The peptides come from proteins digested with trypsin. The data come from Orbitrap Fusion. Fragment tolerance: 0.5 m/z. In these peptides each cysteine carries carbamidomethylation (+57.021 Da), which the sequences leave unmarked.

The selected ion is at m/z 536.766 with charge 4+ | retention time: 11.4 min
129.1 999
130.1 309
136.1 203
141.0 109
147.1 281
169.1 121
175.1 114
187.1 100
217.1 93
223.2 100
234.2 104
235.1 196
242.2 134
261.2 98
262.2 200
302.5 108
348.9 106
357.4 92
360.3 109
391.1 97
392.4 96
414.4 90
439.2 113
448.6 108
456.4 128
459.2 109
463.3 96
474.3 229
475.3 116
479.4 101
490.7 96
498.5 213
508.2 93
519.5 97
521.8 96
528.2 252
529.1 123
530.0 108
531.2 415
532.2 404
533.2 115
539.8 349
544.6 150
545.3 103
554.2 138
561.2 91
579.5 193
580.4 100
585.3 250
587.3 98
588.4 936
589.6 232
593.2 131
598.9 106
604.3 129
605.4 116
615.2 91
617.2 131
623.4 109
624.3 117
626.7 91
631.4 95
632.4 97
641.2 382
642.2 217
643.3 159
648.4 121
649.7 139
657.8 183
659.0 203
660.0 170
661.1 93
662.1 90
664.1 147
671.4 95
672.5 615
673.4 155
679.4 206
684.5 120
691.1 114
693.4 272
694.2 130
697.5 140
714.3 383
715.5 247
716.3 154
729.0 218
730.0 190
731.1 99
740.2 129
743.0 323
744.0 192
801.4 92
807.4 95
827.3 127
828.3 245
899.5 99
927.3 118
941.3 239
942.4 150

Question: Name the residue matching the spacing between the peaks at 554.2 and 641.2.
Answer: Delta = 87.0; match: serine (S) (residue mass 87.0).

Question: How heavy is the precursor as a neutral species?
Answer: M = (m/z − 1.00728) × 4 = 2143.035 Da.

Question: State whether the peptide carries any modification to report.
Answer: No reportable modification.

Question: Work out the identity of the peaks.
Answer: 175.1 is y_1; 262.2 is y_2; 391.1 is y_3; 554.2 is y_4; 641.2 is y_5; 740.2 is y_6; 827.3 is y_7; 941.3 is y_8; 539.8 is y_9 2+; 588.4 is y_10 2+; 672.5 is y_12 2+; 242.2 is b_2; 585.3 is b_6; 714.3 is b_7; 801.4 is b_8; 531.2 is b_16 3+; 136.1 is immonium Y; 942.4 is y_8 13C

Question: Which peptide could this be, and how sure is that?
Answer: KLGTGQESPAPHNSVSYESR
Reliability: confident, 99%

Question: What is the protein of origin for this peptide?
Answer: Serine/threonine-protein kinase PRP4 homolog (Prp4k, X2JAG8, Drosophila melanogaster), residues 460 to 479.

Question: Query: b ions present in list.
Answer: b2, b6, b7, b8 and b16.

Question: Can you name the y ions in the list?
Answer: y1, y2, y3, y4, y5, y6, y7, y8, y9, y10 and y12.

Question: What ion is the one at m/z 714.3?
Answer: The ion observed at m/z 714.3 is b_7. It represents the first 7 residues (KLGTGQE), charge 1+.